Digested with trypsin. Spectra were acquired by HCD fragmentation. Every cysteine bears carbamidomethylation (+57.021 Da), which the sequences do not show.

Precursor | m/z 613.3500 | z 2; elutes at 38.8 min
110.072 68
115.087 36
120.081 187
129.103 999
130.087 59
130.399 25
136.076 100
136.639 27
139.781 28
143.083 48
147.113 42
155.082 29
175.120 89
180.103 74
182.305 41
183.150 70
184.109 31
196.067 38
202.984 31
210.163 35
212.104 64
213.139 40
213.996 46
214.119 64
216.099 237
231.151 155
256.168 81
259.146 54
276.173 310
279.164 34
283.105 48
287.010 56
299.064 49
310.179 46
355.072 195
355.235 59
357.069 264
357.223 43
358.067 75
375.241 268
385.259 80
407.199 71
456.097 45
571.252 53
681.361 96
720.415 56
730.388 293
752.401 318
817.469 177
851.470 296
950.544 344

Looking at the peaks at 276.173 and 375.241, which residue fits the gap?
The step is 99.068; valine (V) has residue mass 99.068 and matches it.

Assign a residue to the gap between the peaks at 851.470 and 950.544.
Subtraction gives 99.074, which matches the residue mass of valine (V) (99.068).

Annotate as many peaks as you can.
120.081 imm F
129.103 y1-H2O
130.087 y1-NH3
136.076 imm Y
147.113 y1
216.099 int(ASG)
259.146 b2-NH3
276.173 b2
310.179 y2
375.241 b3
407.199 y3-NH3
681.361 y6
752.401 y7
851.470 y8
950.544 y9

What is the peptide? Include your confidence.
FKVVASGLNYK
Reliability: 90%

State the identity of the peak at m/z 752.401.
Ion y7 is the peak at m/z 752.401: the last 7 residues (ASGLNYK), charge 1+.

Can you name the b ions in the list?
b2 and b3.

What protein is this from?
NBAS subunit of NRZ tethering complex (NBAS, A2RRP1), residues 1791 to 1801.